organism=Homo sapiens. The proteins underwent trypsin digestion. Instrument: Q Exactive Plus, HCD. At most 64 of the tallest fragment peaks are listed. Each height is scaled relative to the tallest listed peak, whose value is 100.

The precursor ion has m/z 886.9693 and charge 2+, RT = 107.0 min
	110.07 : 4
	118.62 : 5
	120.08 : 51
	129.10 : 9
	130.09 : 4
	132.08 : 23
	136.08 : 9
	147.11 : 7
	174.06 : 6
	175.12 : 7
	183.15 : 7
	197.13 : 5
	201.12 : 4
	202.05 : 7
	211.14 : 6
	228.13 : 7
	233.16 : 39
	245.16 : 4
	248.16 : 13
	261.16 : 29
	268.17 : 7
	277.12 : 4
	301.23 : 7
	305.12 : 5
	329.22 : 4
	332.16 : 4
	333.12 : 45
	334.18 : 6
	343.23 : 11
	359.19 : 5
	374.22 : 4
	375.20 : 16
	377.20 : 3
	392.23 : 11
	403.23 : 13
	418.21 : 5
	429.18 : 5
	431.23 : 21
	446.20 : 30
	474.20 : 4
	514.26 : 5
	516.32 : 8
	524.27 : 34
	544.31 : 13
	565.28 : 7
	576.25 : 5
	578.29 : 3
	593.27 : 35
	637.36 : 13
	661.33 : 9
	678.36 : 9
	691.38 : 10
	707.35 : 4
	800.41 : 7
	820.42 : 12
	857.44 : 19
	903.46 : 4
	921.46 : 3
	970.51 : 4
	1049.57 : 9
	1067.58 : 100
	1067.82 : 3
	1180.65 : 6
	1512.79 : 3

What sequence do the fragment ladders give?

A neutral mass of 1771.924 Da follows from the precursor at m/z 886.9693 with charge 2+.

y series, reading in from the C-terminus, initial value water plus a proton (19.018):
y1 147.11: +128.09 = K
y2 248.16: +101.05 = T
y3 377.20: +129.04 = E
y4 524.27: +147.07 = F
y5 637.36: +113.09 = L/I
y6 800.41: +163.05 = Y
y7 857.44: +57.03 = G
y8 970.51: +113.07 = L/I
y9 1067.58: +97.07 = P
y10 1180.65: +113.07 = L/I
Remaining mass between the last y ion and MH+: 592.28 = a stretch that the mass alone does not identify

The b series goes from the N-terminus, and its starting value is a proton (1.007):
b2 261.16: +260.15 = a gap consistent with F + L/I
b3 375.20: +114.04 = N
b? 593.27: +218.07 = a gap consistent with A + M(+15.99), or M + S

Combined: [260.15 Da]N[218.07 Da]LPLGYLFETK. These steps give only the mass of each gap. Each L may be isoleucine.

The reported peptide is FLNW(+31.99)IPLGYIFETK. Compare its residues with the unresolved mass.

260.15: FL, 260.152 by calculation
218.07: W(+31.99), 218.069 by calculation
Its calculated mass is 1771.919 Da, and the precursor gives 1771.924.

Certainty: 90%
Labelled peaks:
120.08 → F immonium
129.10 → y1-H2O
130.09 → y1-NH3
136.08 → Y immonium
147.11 → y1
183.15 → internal IP-CO
211.14 → internal IP
228.13 → internal LN
233.16 → a2
248.16 → y2
261.16 → b2
268.17 → internal PLG
277.12 → internal FE
305.12 → internal NW(+31.99)-CO
332.16 → internal W(+31.99)I
333.12 → internal NW(+31.99)
334.18 → internal LGY
359.19 → y3-H2O
375.20 → b3
377.20 → y3
431.23 → internal PLGY
446.20 → internal LNW(+31.99)
524.27 → y4
544.31 → internal PLGYI
565.28 → a4
576.25 → b4-NH3
593.27 → b4
637.36 → y5
691.38 → internal PLGYIF
800.41 → y6
857.44 → y7
970.51 → y8
1049.57 → y9-H2O
1067.58 → y9
1180.65 → y10
1512.79 → y12